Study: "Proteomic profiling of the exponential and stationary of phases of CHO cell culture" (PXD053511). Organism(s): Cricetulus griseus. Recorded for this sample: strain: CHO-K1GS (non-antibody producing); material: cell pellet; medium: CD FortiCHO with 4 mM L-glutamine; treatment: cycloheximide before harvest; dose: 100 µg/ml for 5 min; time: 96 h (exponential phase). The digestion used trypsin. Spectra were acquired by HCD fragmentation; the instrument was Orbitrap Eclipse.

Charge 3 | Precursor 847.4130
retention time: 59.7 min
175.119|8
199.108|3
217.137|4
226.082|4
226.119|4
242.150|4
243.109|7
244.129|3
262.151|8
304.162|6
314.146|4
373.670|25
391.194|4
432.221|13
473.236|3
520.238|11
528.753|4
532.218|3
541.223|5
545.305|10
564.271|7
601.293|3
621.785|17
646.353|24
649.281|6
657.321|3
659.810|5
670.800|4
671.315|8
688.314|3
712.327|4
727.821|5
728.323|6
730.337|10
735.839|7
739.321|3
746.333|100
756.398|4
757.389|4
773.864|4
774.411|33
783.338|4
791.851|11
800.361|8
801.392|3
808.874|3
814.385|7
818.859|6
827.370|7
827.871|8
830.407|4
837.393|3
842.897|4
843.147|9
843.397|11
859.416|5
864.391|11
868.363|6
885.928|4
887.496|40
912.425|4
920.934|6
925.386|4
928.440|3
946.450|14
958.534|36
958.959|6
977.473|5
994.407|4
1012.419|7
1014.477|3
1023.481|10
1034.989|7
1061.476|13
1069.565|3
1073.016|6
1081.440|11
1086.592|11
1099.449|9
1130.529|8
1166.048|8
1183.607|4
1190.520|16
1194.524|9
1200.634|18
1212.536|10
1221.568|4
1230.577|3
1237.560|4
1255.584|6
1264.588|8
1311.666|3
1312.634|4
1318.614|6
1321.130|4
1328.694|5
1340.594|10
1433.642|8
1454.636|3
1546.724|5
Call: IMQDHNEGSSLQNQALQTLQER
Probability correct: 0.99
PTMs: none; Elemental formula: C103H170N34O39S; Theoretical neutral mass: 2539.2085 Da; Matched intensity: 44%; Cleavages seen: 16 of 21; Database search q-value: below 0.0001; Protein: Golgin subfamily A member 5 (Golga5, G3I1H4); Residues: 334-355; Species: Cricetulus griseus; Precursor neutral mass: 2539.217 Da; Stretches of unproven order: I1-N6
Fragment assignments:
* 175.12 = y1
* 217.14 = a2
* 242.15 = internal LQ
* 243.11 = internal QN
* 304.16 = y2
* 314.15 = internal NQA
* 432.22 = y3
* 541.22 = b10-H2O++
* 545.31 = y4
* 646.35 = y5
* 670.80 = b12++
* 727.82 = b13++
* 728.32 = b13++ M+1
* 739.32 = b6
* 756.40 = y6-H2O
* 757.39 = y6-NH3
* 774.41 = y6
* 783.34 = b14-NH3++
* 791.85 = b14++
* 818.86 = b15-NH3++
* 827.37 = b15++
* 827.87 = b15++ M+1
* 868.36 = b7
* 887.50 = y7
* 925.39 = b8
* 958.53 = y8
* 994.41 = b9-H2O
* 1012.42 = b9
* 1069.57 = y9-NH3
* 1081.44 = b10-H2O
* 1086.59 = y9
* 1099.45 = b10
* 1183.61 = y10-NH3
* 1194.52 = b11-H2O
* 1200.63 = y10
* 1212.54 = b11
* 1311.67 = y11-NH3
* 1328.69 = y11
* 1340.59 = b12
* 1454.64 = b13